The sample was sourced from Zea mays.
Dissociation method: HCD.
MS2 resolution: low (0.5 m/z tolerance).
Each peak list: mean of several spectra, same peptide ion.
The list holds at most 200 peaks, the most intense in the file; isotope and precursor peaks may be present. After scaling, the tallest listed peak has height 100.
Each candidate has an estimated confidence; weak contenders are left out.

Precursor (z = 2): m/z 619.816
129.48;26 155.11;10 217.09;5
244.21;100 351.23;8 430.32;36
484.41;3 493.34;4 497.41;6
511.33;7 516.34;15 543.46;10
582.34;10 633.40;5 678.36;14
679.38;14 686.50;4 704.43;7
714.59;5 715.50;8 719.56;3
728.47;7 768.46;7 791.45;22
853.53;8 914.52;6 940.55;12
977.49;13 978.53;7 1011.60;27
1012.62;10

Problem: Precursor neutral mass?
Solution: From (m/z − 1.00728) × 2 we get 1237.617 Da.

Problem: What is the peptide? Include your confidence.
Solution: QVASM[Oxidation]YLWPK
Match confidence: confident, 99%

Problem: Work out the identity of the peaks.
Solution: y2 244.21, y3 430.32, y8-H2O++ 497.41, b5-NH3 516.34, y4 543.46, b6-H2O 678.36, b7-H2O 791.45, y6 853.53, y7 940.55, b8-H2O 977.49, y8 1011.60, y8 isotope 1012.62